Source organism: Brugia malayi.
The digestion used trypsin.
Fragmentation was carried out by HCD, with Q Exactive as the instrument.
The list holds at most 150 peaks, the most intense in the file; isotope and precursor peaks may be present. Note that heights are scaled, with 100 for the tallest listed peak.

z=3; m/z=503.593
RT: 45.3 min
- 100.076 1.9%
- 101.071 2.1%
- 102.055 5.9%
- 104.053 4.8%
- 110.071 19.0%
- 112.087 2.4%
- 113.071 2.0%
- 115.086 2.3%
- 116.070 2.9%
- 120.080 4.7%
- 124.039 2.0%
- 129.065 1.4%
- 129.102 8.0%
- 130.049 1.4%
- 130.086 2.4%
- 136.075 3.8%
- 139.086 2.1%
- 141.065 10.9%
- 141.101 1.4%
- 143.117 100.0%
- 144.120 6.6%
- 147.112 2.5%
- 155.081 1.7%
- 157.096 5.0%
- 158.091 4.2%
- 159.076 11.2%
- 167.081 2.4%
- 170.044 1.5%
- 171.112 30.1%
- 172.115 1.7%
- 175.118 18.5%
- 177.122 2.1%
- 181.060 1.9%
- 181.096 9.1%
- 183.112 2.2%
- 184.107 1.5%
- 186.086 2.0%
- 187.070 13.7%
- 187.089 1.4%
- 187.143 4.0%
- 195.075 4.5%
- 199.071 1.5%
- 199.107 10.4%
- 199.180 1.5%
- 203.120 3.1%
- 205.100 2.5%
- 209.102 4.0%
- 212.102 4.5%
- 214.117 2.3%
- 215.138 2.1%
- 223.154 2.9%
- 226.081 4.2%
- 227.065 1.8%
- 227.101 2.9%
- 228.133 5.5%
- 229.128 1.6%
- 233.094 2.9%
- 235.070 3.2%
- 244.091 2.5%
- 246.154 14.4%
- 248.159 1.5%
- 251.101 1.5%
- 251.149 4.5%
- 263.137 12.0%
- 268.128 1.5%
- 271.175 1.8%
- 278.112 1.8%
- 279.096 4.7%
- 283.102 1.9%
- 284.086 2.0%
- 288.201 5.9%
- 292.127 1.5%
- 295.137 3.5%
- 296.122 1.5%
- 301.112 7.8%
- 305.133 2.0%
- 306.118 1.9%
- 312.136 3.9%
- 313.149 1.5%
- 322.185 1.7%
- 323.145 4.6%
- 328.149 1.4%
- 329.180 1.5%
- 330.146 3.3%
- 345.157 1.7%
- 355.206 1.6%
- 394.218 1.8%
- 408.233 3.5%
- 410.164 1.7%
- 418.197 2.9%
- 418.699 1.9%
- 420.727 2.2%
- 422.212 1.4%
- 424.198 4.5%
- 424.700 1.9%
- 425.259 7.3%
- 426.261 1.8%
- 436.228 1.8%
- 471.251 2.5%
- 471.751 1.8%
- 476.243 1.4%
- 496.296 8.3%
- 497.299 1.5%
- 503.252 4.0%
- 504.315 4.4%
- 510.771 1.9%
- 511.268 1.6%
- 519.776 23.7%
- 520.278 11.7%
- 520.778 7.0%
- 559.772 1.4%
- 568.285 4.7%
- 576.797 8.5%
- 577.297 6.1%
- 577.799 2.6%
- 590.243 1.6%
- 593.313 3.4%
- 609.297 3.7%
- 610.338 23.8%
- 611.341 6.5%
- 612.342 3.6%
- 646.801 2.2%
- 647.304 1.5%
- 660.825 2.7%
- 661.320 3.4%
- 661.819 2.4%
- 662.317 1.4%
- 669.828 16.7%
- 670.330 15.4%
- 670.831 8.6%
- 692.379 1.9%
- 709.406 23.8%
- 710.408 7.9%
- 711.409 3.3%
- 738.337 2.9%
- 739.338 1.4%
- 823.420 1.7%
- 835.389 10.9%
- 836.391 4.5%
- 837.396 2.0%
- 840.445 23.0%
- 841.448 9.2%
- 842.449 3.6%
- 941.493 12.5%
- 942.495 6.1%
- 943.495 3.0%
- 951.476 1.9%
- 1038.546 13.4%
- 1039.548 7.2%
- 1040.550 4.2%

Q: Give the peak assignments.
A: 175.118 -> y1 +R, 288.201 -> y2 +L, 425.259 -> y3 +H, 496.296 -> y4 +A, 610.338 -> y5 +N, 709.406 -> y6 +V, 355.206 -> y6++, 840.445 -> y7 +M, 420.727 -> y7++, 941.493 -> y8 +T, 471.251 -> y8++, 1038.546 -> y9 +P, 519.776 -> y9++, 576.797 -> y10++ +N, 669.828 -> y12++ +GE, 171.112 -> b2 +AV, 228.133 -> b3 +G, 158.091 -> y1-NH3, 271.175 -> y2-NH3, 408.233 -> y3-NH3, 593.313 -> y5-NH3, 692.379 -> y6-NH3, 823.420 -> y7-NH3, 510.771 -> y9-H2O++, 568.285 -> y10-NH3++, 660.825 -> y12-H2O++, 661.320 -> y12-NH3++, 143.117 -> a2, 129.102 -> int(VG-CO), 157.096 -> int(VG), 159.076 -> int(GE-CO), 181.096 -> int(PT-H2O), 184.107 -> int(NP-CO), 186.086 -> int(NA), 187.070 -> int(GE), 199.107 -> int(PT), 205.100 -> int(TM-CO), 209.102 -> int(AH), 212.102 -> int(NP), 214.117 -> int(VN), 223.154 -> int(HL-CO), 226.081 -> int(EN-H2O), 233.094 -> int(TM), 244.091 -> int(EN), 251.149 -> int(HL), 283.102 -> int(GEN-H2O), 295.137 -> int(NPT-H2O), 301.112 -> int(GEN), 312.136 -> int(PTM-H2O), 313.149 -> int(NPT), 322.185 -> int(AHL), 323.145 -> int(NAH), 330.146 -> int(PTM), 345.157 -> int(MVN), 422.212 -> int(VNAH), 436.228 -> int(NAHL), 102.055 -> imm E, 104.053 -> imm M, 110.071 -> imm H, 112.087 -> imm R-NH3, 144.120 -> a2 M+1, 172.115 -> b2 M+1, 426.261 -> y3 M+1, 471.751 -> y8++ M+1, 497.299 -> y4 M+1, 511.268 -> y9-H2O++ M+1, 520.278 -> y9++ M+1, 520.778 -> y9++ M+2, 577.297 -> y10++ M+1, 577.799 -> y10++ M+2, 611.341 -> y5 M+1, 612.342 -> y5 M+2, 661.819 -> y12-NH3++ M+1, 662.317 -> y12-NH3++ M+2, 670.330 -> y12++ M+1, 670.831 -> y12++ M+2, 710.408 -> y6 M+1, 711.409 -> y6 M+2, 841.448 -> y7 M+1, 842.449 -> y7 M+2, 942.495 -> y8 M+1, 943.495 -> y8 M+2, 1039.548 -> y9 M+1, 1040.550 -> y9 M+2

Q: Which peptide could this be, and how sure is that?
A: AVGENPTMVNAHLR (99%)

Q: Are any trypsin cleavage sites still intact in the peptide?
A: Missed sites: 0.